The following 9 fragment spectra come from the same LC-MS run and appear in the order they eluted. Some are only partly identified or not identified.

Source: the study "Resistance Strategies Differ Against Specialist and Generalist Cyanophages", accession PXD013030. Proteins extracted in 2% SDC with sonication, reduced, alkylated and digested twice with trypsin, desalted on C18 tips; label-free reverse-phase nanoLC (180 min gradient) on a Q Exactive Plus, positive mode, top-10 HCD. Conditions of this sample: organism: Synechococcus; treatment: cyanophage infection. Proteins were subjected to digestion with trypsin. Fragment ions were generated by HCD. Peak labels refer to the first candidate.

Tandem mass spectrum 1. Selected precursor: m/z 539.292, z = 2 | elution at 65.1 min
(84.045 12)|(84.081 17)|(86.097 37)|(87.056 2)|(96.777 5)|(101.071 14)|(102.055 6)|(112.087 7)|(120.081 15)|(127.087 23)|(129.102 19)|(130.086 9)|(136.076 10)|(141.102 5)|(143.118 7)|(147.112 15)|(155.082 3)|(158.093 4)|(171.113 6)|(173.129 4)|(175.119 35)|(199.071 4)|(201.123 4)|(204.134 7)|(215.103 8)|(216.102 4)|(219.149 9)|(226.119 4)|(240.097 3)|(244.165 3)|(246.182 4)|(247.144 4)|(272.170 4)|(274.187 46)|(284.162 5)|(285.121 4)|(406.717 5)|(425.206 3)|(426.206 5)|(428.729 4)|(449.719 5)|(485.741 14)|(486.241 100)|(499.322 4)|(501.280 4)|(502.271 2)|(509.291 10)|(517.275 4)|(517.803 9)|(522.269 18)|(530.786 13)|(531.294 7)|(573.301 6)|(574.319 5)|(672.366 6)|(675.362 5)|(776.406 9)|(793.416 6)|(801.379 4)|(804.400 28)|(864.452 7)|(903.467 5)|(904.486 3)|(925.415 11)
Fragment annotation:
* 175.119 = y1
* 274.187 = y2
* 517.275 = y4
* 793.416 = y6
* 864.452 = y7
* 675.362 = b5
* 804.400 = b6
* 903.467 = b7
* 158.093 = y1-NH3
* 776.406 = y6-NH3
* 530.786 = prec-NH3++
* 84.045 = imm. E-H2O
* 86.097 = imm. L/I
* 87.056 = imm. N
* 102.055 = imm. E
* 112.087 = imm. R-NH3
* 136.076 = imm. Y
Candidate: [Carbamidomethyl]-RAYLNEVR [75%] or something else [25%]

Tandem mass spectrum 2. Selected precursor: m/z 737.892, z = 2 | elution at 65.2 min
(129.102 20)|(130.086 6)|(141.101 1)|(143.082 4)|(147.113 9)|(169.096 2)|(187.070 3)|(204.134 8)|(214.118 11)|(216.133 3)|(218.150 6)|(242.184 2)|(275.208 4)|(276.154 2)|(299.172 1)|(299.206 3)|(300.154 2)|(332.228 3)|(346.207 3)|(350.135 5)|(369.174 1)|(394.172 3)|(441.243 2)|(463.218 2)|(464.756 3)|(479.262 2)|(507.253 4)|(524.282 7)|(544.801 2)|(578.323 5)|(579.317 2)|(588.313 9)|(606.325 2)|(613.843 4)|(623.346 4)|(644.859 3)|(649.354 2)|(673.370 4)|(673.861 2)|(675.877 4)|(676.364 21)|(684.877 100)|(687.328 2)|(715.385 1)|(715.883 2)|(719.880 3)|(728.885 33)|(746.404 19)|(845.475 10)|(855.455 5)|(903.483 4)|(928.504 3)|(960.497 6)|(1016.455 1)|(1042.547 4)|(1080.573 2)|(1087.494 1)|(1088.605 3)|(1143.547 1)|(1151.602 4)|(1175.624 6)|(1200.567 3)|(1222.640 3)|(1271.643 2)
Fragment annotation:
* 147.113 = y1
* 275.208 = y2
* 845.475 = y7
* 960.497 = y8
* 1088.605 = y9
* 544.801 = y9++
* 1175.624 = y10
* 588.313 = y10++
* 644.859 = y11++
* 673.370 = y12++
* 187.070 = b2
* 300.154 = b3
* 1016.455 = b9
* 1087.494 = b10
* 1200.567 = b11
* 129.102 = y1-H2O
* 130.086 = y1-NH3
* 579.317 = y10-H2O++
* 369.174 = b4-H2O
* 728.885 = prec-H2O++
Candidate: EGISKDE[Carbamidomethyl]AEALKK [35%] or EGISKDEAE[Carbamidomethyl]ALKK [30%] or EGISKD[Carbamidomethyl]EAEALKK [5%] or something else [30%]

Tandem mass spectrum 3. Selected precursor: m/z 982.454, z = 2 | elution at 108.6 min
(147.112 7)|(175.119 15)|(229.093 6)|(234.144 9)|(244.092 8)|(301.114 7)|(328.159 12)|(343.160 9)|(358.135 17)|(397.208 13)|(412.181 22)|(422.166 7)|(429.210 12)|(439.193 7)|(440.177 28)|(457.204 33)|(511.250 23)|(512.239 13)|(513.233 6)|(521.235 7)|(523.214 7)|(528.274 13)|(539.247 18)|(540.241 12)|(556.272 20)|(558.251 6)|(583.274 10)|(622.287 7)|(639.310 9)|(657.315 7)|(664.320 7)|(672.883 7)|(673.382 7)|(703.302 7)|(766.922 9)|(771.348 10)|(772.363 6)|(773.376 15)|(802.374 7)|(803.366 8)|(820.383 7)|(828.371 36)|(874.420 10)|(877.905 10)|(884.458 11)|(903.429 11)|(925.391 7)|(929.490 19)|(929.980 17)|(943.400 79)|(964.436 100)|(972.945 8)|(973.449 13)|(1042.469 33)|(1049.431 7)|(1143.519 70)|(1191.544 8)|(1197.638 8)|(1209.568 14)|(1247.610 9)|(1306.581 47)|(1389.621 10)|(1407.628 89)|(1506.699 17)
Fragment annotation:
* 147.112 = y1
* 234.144 = y2
* 397.208 = y3
* 512.239 = y4
* 583.274 = y5
* 771.348 = y7
* 828.371 = y8
* 943.400 = y9
* 1042.469 = y10
* 1143.519 = y11
* 1306.581 = y12
* 1407.628 = y13
* 1506.699 = y14
* 328.159 = b4
* 457.204 = b5
* 556.272 = b6
* 657.315 = b7
* 820.383 = b8
* 925.391 = y9-H2O
* 1389.621 = y13-H2O
* 439.193 = b5-H2O
* 440.177 = b5-NH3
* 539.247 = b6-NH3
* 639.310 = b7-H2O
* 802.374 = b8-H2O
* 803.366 = b8-NH3
* 903.429 = b9-H2O
* 429.210 = a5
* 528.274 = a6
* 972.945 = prec-H2O++
* 973.449 = prec-NH3++
* 229.093 = internal GGN
* 244.092 = internal NE
* 301.114 = internal GNE
* 343.160 = internal NEV
* 358.135 = internal GGNE
Candidate: VGGNEVTYTVN[Deamidated]GSTADYSK as its M+1 isotope [90%]

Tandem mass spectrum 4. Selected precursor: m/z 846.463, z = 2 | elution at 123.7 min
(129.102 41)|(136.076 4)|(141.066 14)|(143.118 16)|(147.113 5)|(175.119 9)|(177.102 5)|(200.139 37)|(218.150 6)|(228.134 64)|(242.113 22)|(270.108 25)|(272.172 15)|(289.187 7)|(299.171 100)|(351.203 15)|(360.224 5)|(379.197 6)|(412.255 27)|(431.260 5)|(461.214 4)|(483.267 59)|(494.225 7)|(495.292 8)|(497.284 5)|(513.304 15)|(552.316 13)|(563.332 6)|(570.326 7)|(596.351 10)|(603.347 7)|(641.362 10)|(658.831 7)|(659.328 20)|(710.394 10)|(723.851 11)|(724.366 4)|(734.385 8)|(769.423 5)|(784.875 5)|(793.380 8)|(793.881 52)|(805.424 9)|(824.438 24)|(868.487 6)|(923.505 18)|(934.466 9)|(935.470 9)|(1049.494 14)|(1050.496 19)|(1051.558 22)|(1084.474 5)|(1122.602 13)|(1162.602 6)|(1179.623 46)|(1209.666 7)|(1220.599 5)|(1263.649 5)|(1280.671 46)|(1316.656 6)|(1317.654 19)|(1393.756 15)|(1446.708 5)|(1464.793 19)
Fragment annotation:
* 175.119 = y1
* 272.172 = y2
* 483.267 = y4
* 596.351 = y5
* 710.394 = y6
* 824.438 = y7
* 923.505 = y8
* 1051.558 = y9
* 1122.602 = y10
* 1179.623 = y11
* 1280.671 = y12
* 1393.756 = y13
* 1464.793 = y14
* 228.134 = b2
* 299.171 = b3
* 412.255 = b4
* 513.304 = b5
* 570.326 = b6
* 641.362 = b7
* 769.423 = b8
* 868.487 = b9
* 1209.666 = b12
* 1162.602 = y11-NH3
* 1263.649 = y12-NH3
* 495.292 = b5-H2O
* 552.316 = b6-H2O
* 129.102 = a1
* 200.139 = a2
Candidate: [Carbamidomethyl]-VAALTGAQVNNLPNPR [65%] or something else [35%]

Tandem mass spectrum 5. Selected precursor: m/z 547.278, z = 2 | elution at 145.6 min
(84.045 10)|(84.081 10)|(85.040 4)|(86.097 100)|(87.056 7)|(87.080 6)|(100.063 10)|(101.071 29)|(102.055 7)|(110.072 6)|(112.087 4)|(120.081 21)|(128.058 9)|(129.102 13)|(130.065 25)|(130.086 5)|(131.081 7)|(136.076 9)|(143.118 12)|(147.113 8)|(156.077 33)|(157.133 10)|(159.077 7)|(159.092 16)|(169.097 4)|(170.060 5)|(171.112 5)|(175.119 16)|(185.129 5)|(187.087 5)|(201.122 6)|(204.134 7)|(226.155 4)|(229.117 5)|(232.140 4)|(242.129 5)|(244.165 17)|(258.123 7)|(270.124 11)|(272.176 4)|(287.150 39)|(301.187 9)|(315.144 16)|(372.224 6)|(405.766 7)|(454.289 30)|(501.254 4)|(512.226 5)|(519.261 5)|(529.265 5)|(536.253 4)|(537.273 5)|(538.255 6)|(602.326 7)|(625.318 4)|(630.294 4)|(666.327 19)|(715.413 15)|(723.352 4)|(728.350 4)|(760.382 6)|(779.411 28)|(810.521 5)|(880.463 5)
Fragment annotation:
* 147.113 = y1
* 244.165 = y2
* 372.224 = y4
* 519.261 = y5
* 666.327 = y6
* 779.411 = y7
* 315.144 = b2
* 129.102 = y1-H2O
* 130.086 = y1-NH3
* 226.155 = y2-H2O
* 602.326 = y6-CH4SO
* 715.413 = y7-CH4SO
* 101.071 = a1
* 287.150 = a2
* 169.097 = internal AP
* 84.081 = imm. K-NH3
* 86.097 = imm. L/I
* 120.081 = imm. F
* 159.092 = imm. W
Candidate: [Carbamidomethyl]-AWLFM[Oxidation]GAPK [70%] or something else [30%]

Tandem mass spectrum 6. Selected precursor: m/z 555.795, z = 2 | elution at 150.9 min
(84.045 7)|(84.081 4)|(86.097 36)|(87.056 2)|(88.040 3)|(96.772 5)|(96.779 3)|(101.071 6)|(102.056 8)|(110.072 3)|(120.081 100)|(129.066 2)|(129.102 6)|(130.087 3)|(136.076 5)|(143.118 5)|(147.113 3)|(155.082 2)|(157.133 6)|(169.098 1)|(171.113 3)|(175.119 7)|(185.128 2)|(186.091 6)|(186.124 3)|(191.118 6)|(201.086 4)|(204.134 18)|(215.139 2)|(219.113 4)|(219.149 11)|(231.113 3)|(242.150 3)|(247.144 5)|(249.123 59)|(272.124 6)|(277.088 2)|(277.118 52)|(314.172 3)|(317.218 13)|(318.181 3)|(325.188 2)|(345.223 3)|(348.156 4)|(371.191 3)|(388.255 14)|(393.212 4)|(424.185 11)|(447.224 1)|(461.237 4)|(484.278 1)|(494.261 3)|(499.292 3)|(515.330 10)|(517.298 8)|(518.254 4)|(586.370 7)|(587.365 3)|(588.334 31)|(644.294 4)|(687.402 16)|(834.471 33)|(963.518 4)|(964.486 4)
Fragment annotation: none made
Candidate: no reliable match

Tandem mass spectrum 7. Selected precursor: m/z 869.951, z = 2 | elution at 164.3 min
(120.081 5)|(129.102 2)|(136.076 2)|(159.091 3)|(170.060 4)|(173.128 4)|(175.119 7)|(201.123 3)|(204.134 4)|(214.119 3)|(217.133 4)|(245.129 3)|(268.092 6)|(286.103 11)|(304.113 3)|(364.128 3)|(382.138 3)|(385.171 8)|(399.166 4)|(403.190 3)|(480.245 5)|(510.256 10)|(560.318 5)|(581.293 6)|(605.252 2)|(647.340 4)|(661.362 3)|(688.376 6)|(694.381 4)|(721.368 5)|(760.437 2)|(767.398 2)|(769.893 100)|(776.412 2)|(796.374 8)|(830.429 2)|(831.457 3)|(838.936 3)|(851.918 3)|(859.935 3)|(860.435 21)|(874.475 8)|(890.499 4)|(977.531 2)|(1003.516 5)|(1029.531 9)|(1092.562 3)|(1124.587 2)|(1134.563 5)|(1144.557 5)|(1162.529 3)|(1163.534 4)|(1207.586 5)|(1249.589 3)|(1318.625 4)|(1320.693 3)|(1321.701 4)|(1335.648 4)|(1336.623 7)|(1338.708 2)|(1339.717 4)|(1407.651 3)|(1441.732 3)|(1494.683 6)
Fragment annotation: none made
Candidate: unknown

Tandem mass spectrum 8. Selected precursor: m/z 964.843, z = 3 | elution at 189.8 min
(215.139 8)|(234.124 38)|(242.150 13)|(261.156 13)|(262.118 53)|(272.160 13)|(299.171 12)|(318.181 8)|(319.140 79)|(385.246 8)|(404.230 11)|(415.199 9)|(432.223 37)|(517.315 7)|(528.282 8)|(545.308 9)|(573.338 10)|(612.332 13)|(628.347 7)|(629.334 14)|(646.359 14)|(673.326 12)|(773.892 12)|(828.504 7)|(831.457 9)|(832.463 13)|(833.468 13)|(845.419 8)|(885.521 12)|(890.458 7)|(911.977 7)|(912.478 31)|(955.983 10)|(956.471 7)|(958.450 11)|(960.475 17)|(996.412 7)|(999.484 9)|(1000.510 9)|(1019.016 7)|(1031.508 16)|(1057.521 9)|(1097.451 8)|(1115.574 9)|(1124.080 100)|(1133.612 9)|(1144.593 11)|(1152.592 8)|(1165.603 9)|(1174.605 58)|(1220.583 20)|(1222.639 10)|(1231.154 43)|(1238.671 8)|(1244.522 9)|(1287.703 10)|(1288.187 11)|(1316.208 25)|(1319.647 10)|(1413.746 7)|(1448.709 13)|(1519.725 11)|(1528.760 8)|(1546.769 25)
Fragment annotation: none made
Candidate: unidentified

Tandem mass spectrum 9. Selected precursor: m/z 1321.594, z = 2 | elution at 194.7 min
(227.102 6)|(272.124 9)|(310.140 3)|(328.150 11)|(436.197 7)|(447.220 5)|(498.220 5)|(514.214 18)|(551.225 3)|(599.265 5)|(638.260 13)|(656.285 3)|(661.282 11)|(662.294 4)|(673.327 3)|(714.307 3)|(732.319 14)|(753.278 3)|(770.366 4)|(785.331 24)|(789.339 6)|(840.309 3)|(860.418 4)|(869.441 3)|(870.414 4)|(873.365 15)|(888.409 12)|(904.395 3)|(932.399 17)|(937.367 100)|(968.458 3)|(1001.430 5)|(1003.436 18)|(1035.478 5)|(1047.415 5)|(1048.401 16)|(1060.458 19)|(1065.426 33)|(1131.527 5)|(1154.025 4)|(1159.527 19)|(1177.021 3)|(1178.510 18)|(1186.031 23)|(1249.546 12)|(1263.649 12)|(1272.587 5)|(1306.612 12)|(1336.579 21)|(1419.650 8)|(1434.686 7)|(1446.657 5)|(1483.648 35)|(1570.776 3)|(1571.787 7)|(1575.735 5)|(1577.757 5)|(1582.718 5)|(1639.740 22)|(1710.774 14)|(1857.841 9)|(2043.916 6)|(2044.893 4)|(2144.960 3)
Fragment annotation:
* 436.197 = y4
* 551.225 = y5
* 638.260 = y6
* 753.278 = y7
* 840.309 = y8
* 937.367 = y9
* 1065.426 = y10
* 1178.510 = y11
* 1249.546 = y12
* 1336.579 = y13
* 1483.648 = y14
* 1582.718 = y15
* 1639.740 = y16
* 1710.774 = y17
* 1857.841 = y18
* 2043.916 = y20
* 2144.960 = y21
* 1186.031 = y23++
* 272.124 = b2
* 498.220 = b4
* 599.265 = b5
* 656.285 = b6
* 785.331 = b7
* 932.399 = b8
* 1003.436 = b9
* 1060.458 = b10
* 1159.527 = b11
* 1577.757 = b15
* 873.365 = y9-CH4SO
* 1001.430 = y10-CH4SO
* 1047.415 = y10-H2O
* 1048.401 = y10-NH3
* 1272.587 = y13-CH4SO
* 1419.650 = y14-CH4SO
* 1575.735 = y16-CH4SO
* 1154.025 = y23-CH4SO++
* 1177.021 = y23-H2O++
* 1446.657 = b14-H2O
* 1131.527 = a11
* 227.102 = internal PE
* 310.140 = internal PET-H2O
* 328.150 = internal PET
* 514.214 = internal PETGE
* 661.282 = internal PETGEF
Candidate: [Carbamidomethyl]-VDPETGEFAGVFSAIQPSDSDM[Oxidation]GGR [70%] or something else [30%]